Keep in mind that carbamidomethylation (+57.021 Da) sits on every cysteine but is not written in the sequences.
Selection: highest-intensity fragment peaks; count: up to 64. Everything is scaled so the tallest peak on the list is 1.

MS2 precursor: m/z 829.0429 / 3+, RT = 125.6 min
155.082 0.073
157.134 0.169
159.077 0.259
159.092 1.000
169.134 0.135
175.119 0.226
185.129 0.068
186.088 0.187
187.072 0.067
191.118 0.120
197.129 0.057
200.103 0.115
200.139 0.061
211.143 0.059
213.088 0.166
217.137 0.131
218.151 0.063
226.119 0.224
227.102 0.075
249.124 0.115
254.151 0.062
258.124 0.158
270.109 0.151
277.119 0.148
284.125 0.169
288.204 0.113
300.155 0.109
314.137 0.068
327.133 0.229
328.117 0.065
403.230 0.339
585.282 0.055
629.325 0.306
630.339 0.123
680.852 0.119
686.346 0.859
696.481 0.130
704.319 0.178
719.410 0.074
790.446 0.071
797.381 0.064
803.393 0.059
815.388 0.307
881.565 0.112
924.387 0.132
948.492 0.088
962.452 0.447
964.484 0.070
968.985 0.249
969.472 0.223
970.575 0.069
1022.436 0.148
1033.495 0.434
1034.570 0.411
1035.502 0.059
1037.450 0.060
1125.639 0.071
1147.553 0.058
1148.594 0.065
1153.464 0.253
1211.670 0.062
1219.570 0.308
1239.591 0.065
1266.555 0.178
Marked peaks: [(155.082, "int(GP)"), (159.077, "b2"), (159.092, "imm W"), (186.088, "int(GQ)"), (187.072, "int(EG)"), (200.103, "int(QA)"), (200.139, "y2-H2O"), (213.088, "int(PD)"), (218.151, "y2"), (226.119, "int(GAP)"), (227.102, "int(PE)"), (249.124, "int(FE-CO)"), (258.124, "y5-NH3^2"), (277.119, "int(FE)"), (284.125, "int(APD)"), (314.137, "int(PDT)"), (403.230, "y4"), (629.325, "y6"), (686.346, "y7"), (797.381, "y8-H2O"), (815.388, "y8"), (962.452, "y9"), (1022.436, "b10"), (1033.495, "y10"), (1153.464, "b11"), (1219.570, "y11"), (1266.555, "b12")]
Top hit: TGAPDTMGYQMIWAFEGPEGQAK (0.99)
PTMs: none
Chemical formula: C110H161N27O35S2
Calculated mass: 2484.1090 Da
Mass error: -0.8 ppm
Share of listed intensity explained: 61%
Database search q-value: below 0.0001
Taxon: Ruegeria pomeroyi

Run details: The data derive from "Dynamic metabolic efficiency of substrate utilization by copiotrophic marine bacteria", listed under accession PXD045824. The study's record names Alteromonas macleodii and Ruegeria pomeroyi DSS-3. Recorded for this sample: strain: DSS-3; material: cells; medium: acetate. Peptides were generated by digestion with trypsin. The data come from Orbitrap Fusion.